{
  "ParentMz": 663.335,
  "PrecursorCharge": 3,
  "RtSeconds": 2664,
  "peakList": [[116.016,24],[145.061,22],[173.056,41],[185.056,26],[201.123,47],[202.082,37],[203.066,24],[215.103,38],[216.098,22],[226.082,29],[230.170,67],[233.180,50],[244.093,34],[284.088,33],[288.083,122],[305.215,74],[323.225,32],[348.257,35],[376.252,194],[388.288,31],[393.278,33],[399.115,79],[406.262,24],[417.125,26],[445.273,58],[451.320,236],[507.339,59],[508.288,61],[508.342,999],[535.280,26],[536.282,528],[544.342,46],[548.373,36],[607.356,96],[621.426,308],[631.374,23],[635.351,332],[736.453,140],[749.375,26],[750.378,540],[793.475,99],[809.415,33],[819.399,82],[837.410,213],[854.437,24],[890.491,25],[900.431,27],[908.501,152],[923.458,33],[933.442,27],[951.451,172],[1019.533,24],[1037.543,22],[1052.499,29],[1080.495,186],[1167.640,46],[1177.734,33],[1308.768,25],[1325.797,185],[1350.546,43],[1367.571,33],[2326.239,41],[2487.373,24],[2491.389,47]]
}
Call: [+304.2071]-AC[+57.0215]VDSNEN[+0.9840]GDLGK[+304.2071]
Posterior probability: 0.99
Calculated monoisotopic mass: 1986.9814 Da; Backbone bonds with an ion: 12 of 12; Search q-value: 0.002; Source protein: Tripeptidyl-peptidase 2 (Tpp2, Q64560); Residues: 208-220; Organism: Rattus norvegicus; Neutral mass: 1986.983 Da
Interpreted peaks: 451.320 [y1]; 508.342 [y2]; 621.426 [y3]; 736.453 [y4]; 793.475 [y5]; 908.501 [y6]; 1037.543 [y7]; 376.252 [b1]; 536.282 [b2]; 635.351 [b3]; 750.378 [b4]; 837.410 [b5]; 951.451 [b6]; 1080.495 [b7]; 1367.571 [b10]; 890.491 [y6-H2O]; 1019.533 [y7-H2O]; 819.399 [b5-H2O]; 933.442 [b6-H2O]; 1350.546 [b10-NH3]; 348.257 [a1]; 508.288 [a2]; 607.356 [a3]; 809.415 [a5]; 923.458 [a6]; 1052.499 [a7]; 145.061 [int(N[+0.9840]G-CO)]; 173.056 [int(N[+0.9840]G)]; 185.056 [int(DS-H2O)]; 202.082 [int(SN)]; 203.066 [int(DS)]; 215.103 [int(VD)]; 216.098 [int(NE-CO)]; 226.082 [int(NE-H2O)]; 244.093 [int(NE)]; 288.083 [int(N[+0.9840]GD)]; 417.125 [int(EN[+0.9840]GD)]; 305.215 [intact tag]

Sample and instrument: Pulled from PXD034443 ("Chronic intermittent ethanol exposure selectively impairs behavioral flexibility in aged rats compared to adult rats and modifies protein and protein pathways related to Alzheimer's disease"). Sample origin: Rattus norvegicus. Enzyme: trypsin. The instrument was Q Exactive HF.